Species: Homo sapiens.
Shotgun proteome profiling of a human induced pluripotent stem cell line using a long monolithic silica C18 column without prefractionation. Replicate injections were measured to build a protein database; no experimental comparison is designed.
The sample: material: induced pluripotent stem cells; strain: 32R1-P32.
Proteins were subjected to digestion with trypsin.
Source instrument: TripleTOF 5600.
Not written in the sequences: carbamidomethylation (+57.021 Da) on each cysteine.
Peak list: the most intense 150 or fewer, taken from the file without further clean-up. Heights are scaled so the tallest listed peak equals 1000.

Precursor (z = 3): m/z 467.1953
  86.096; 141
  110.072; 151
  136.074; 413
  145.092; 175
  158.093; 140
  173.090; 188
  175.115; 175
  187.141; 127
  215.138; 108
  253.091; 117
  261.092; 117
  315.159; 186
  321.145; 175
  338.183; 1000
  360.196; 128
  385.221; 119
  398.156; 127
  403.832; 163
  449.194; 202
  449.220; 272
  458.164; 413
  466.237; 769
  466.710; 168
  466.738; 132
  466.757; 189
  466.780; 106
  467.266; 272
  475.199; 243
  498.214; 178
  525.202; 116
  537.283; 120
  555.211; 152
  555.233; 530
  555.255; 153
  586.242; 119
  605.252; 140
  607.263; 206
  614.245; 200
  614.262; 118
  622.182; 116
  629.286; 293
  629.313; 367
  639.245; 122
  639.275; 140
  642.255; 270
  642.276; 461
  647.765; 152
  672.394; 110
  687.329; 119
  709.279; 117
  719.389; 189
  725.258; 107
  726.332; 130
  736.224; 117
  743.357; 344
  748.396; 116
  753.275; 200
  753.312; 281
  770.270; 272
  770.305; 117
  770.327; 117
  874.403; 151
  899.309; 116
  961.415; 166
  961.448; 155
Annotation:
m/z 338.183: y2 +YR
m/z 498.214: y3 +C
m/z 555.233: y4 +G
m/z 642.276: y5 +S
m/z 770.327: y6 +Q
m/z 614.245: y11^2
m/z 173.090: b2 +TA
m/z 158.093: y1-NH3
m/z 753.312: y6-NH3
m/z 605.252: y11-H2O^2
m/z 136.074: imm Y
Assignment: TAPGMGDQSGCYR [99%]
Modifications: only the fixed ones | Error: -1.1 ppm | Matched intensity: 27% | Residues the ladder does not order: T1-A2, P3-D7, Y12-R13